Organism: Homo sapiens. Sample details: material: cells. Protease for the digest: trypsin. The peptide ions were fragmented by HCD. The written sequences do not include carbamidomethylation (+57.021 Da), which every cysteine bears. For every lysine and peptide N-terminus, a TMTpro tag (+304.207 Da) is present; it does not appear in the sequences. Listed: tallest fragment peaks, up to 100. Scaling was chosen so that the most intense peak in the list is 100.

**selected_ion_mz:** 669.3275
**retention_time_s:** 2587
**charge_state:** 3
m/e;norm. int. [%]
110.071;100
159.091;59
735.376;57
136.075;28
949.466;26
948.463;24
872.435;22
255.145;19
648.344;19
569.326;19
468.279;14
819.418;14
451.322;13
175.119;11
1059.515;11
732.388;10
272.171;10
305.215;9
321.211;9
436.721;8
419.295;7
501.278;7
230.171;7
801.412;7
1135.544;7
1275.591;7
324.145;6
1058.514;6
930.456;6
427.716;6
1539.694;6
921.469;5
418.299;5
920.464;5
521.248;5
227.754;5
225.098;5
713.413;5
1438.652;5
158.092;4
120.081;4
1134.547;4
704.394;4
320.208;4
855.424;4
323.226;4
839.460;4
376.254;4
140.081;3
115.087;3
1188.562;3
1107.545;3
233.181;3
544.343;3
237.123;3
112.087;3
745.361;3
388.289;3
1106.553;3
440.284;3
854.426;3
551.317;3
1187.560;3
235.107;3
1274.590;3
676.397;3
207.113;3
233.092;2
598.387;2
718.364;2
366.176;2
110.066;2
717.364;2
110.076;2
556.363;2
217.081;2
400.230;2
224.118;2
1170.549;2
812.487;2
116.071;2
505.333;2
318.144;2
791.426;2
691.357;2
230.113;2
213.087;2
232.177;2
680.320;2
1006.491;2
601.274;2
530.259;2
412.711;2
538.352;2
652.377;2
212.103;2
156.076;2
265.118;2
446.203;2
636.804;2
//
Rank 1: YTYSEWHSFTQPR - 99%
Intensity explained: 76%; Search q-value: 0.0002
Fragment assignments: 175.119 (y1), 272.171 (y2), 400.230 (y3), 501.278 (y4), 648.344 (y5), 735.376 (y6), 872.435 (y7), 436.721 (y7++), 1058.514 (y8), 1187.560 (y9), 1274.590 (y10), 468.279 (b1), 569.326 (b2), 732.388 (b3), 819.418 (b4), 948.463 (b5), 1134.547 (b6), 158.092 (y1-NH3), 255.145 (y2-NH3), 717.364 (y6-H2O), 854.426 (y7-H2O), 427.716 (y7-H2O++), 521.248 (y8-NH3++), 551.317 (b2-H2O), 801.412 (b4-H2O), 930.456 (b5-H2O), 440.284 (a1), 704.394 (a3), 791.426 (a4), 920.464 (a5), 1106.553 (a6), 207.113 (int SF-CO), 212.103 (int TQ-H2O), 217.081 (int SE), 225.098 (int HS), 230.113 (int TQ), 235.107 (int SF), 237.123 (int TY-CO), 265.118 (int TY), 324.145 (int WH), 110.071 (imm. H), 112.087 (imm. R-NH3), 120.081 (imm. F), 136.075 (imm. Y), 159.091 (imm. W), 305.215 (intact tag), 921.469 (a5 13C), 949.466 (b5 13C), 1188.562 (y9 13C)